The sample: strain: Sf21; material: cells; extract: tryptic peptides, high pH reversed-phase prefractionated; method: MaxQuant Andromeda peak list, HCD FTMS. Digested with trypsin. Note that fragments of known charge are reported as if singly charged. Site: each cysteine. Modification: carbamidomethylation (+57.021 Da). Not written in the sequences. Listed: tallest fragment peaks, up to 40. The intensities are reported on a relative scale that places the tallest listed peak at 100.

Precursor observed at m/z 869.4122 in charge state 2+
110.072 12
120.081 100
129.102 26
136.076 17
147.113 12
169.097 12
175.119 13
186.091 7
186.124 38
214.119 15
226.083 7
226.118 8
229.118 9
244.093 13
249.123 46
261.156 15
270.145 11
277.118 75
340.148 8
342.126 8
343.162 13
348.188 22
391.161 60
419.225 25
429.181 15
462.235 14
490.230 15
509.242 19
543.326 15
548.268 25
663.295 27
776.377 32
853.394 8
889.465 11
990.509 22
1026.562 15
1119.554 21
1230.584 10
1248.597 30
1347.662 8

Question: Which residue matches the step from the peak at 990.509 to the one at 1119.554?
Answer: For a gap of 129.045, the match is glutamate (E), with residue mass 129.043.

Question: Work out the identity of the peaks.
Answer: 120.081 -> Imm-F, 277.118 -> b2, 391.161 -> b3, 249.123 -> a2, 186.124 -> internal-NV-CO, 776.377 -> y7, 1248.597 -> y11, 663.295 -> y6, 129.102 -> y1-H2O, 548.268 -> y5, 419.225 -> y4, 348.188 -> y3, 990.509 -> y9, 1119.554 -> y10, 261.156 -> y2, 214.119 -> internal-NV, 490.230 -> b4, 462.235 -> a4, 343.162 -> internal-ENV, 244.093 -> internal-EN, 147.113 -> y1, 889.465 -> y8, 1230.584 -> y11-H2O, 229.118 -> internal-VE, 1347.662 -> y12, 226.083 -> internal-EN-H2O

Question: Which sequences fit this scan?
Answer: FENVEETILDEASNK
Est. probability: 0.99
Close rivals: -

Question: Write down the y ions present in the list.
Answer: y1, y2, y3, y4, y5, y6, y7, y8, y9, y10, y11 and y12.

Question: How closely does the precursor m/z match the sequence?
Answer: Calc. m/z 869.4125, error -0.4 ppm.

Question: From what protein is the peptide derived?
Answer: SFRICE_006418 (SFRICE_006418, A0A2H1W1R8, Spodoptera frugiperda), residues 720 to 734.

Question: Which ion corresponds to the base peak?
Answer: m/z 120.081 = Imm-F; the immonium ion of phenylalanine.